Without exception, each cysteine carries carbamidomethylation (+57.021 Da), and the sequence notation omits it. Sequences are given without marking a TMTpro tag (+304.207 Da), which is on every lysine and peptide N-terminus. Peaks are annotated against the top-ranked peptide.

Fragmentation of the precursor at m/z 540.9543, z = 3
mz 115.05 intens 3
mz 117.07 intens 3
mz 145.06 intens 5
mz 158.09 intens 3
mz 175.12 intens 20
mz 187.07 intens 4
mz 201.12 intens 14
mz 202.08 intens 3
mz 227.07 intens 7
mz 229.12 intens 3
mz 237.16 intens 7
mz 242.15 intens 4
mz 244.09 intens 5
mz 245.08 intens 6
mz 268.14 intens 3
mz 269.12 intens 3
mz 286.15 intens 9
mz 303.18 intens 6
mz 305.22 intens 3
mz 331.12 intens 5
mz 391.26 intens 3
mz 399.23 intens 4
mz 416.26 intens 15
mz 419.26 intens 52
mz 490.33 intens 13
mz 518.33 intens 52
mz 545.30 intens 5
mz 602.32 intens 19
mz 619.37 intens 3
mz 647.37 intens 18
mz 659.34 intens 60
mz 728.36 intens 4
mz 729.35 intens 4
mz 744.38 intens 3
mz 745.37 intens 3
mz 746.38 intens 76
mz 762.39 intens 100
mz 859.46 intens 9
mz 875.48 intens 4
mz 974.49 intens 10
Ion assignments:
115.05,GG internal
117.07,SG-CO internal
145.06,SG internal
158.09,y1-NH3
175.12,y1
187.07,GE internal
201.12,LS internal
202.08,SGG internal
227.07,ED-H2O internal
229.12,VE internal
242.15,LQ internal
244.09,GGE internal
245.08,ED internal
286.15,y2-NH3
303.18,y2
305.22,tag ion
331.12,SGGE internal
391.26,a1
399.23,y3-NH3
416.26,y3
419.26,b1
490.33,a2
518.33,b2
545.30,y4
602.32,y5
619.37,a3
647.37,b3
659.34,y6
728.36,y7-H2O
729.35,y7-NH3
744.38,b4-H2O
745.37,b4-NH3
746.38,y7
762.39,b4
859.46,y8
875.48,b5
974.49,y9
ID: NVEDLSGGELQR - 0.99
Elemental formula: C61[13C]7H114N18[15N]2O25
Theoretical neutral mass: 1619.8440 Da
Error: -1.8 ppm
Matched intensity: 98%
Bond coverage: 11 of 11
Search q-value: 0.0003
Protein match: ATP-binding cassette sub-family E member 1 (ABCE1, P61221)
Neutral mass: 1619.841 Da

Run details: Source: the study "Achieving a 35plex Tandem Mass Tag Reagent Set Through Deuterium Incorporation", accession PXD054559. Organism of origin: Homo sapiens. Conditions of this sample: material: cells. The protease used was trypsin. Fragmented using HCD.